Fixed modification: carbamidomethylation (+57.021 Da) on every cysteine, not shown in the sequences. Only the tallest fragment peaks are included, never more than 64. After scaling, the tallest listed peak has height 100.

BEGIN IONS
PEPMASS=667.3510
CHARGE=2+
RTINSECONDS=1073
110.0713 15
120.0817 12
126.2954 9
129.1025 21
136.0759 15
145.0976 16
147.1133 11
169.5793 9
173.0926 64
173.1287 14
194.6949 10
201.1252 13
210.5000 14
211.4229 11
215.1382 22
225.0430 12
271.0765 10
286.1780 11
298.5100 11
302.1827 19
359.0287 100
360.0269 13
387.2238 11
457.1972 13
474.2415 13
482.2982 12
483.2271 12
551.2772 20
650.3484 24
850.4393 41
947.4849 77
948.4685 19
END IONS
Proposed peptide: TALTPGGSASAVSSK, probability 0.90
Chemical formula: C55H96N16O22
Calculated mass: 1332.6885 Da
Explained intensity: 39%
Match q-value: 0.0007
Source protein: CID domain-containing protein (PHATRDRAFT_49436, B7GAK8)
Species: Phaeodactylum tricornutum
Precursor neutral mass: 1332.687 Da
Marked peaks: 129.1025 is y1-H2O; 145.0976 is a2; 147.1133 is y1; 173.0926 is b2; 286.1780 is b3; 387.2238 is b4; 474.2415 is y11++; 850.4393 is y10; 947.4849 is y11

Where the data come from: Sample from Phaeodactylum tricornutum. The sample: strain: Pt1 CCMP2561; material: cells; time: 7 days. The peptides come from proteins digested with trypsin. For these measurements the instrument was Q Exactive HF and fragmentation was done by HCD.